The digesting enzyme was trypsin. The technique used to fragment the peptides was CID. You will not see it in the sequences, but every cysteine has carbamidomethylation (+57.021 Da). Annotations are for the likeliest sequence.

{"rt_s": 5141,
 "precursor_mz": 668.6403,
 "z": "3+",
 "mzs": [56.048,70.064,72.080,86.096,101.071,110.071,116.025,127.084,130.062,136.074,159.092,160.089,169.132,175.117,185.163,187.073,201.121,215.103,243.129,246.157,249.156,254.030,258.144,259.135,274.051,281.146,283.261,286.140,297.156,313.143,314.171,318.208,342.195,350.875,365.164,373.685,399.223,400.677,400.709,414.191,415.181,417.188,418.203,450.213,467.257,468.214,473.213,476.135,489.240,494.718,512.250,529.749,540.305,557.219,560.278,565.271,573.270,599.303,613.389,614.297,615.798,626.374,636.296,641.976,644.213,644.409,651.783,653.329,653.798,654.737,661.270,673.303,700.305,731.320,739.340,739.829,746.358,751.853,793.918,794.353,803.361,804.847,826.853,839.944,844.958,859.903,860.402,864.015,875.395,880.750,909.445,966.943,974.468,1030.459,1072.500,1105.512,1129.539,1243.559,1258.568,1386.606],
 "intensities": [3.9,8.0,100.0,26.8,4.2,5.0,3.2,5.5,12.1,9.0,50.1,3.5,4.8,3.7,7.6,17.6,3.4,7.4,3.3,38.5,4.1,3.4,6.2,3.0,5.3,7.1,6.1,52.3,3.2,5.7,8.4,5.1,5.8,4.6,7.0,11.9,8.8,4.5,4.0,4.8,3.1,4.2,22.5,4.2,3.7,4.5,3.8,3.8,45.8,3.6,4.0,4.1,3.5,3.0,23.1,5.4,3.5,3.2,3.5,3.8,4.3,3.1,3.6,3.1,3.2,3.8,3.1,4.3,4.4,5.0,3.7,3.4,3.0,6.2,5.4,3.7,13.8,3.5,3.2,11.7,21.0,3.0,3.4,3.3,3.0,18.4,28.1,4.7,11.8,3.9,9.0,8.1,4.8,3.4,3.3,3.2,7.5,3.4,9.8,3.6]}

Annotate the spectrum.
175.12,y1 +R
246.16,y2 +A
418.20,y4 +GD
489.24,y5 +A
560.28,y6 +A
746.36,y7 +W
373.69,y7²⁺
875.40,y8 +E
974.47,y9 +V
1105.51,y10 +M
803.36,y14²⁺
859.90,y15²⁺ +I
909.45,y16²⁺ +V
966.94,y17²⁺ +D
187.07,b2 +AD
286.14,b3 +V
399.22,b4 +I
599.30,b6 +EA
450.21,b8²⁺ +YH
1030.46,b9 +M
1129.54,b10 +V
565.27,b10²⁺
1258.57,b11 +E
365.16,y7-NH3²⁺
794.35,y14-H2O²⁺
258.14,a3
215.10,internal DV
314.17,internal IEA
72.08,immonium V
86.10,immonium L/I
110.07,immonium H
136.07,immonium Y
159.09,immonium W
860.40,y15²⁺ isotope

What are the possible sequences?
ADVIEAYHMVEWAAGDAR 90%

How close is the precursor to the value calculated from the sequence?
Calculated m/z 668.6475 implies an error of -10.8 ppm.